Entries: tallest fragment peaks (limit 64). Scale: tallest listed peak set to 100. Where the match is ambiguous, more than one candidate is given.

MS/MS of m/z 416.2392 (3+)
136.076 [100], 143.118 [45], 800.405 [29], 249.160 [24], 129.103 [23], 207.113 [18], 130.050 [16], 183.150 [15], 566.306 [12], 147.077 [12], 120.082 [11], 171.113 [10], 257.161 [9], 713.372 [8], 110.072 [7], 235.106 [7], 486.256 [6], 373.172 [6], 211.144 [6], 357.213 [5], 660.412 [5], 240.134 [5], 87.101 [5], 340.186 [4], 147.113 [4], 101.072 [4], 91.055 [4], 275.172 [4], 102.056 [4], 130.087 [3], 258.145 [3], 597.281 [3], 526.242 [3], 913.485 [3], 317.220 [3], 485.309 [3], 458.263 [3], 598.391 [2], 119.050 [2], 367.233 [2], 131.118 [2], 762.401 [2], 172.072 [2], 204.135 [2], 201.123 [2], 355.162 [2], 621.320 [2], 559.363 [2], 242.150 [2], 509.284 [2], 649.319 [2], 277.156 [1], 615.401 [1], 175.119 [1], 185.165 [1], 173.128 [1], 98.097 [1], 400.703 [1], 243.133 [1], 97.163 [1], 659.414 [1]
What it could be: {"KEDLYLKPIQ": "99%"}
Molecular formula: C58H95N13O17 | Monoisotopic mass: 1245.6969 Da | Share of listed intensity explained: 39% | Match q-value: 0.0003 | Protein match: Elongation factor 2 (Eef2, P58252) | Location: 439-448 | Protein's organism: Mus musculus | Specificity: one end was not made by the enzyme | Residues the ladder does not order: K1-E2, P8-I9
Assignments: 101.072 -> imm. Q | 102.056 -> imm. E | 130.050 -> y1-NH3 | 136.076 -> imm. Y | 147.077 -> y1 | 240.134 -> b2-H2O | 242.150 -> y2-H2O | 243.133 -> y2-NH3 | 258.145 -> b2 | 340.186 -> y3-NH3 | 355.162 -> b3-H2O | 357.213 -> y3 | 373.172 -> b3 | 458.263 -> a4 | 485.309 -> y4 | 486.256 -> b4 | 598.391 -> y5 | 621.320 -> a5 | 649.319 -> b5 | 762.401 -> b6

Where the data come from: Biological source: Mus musculus. Digestion protease: trypsin. The mass spectrometer was timsTOF. These are deconvoluted peaks, so an ion of higher charge, the precursor included, can appear at its 1+ m/z.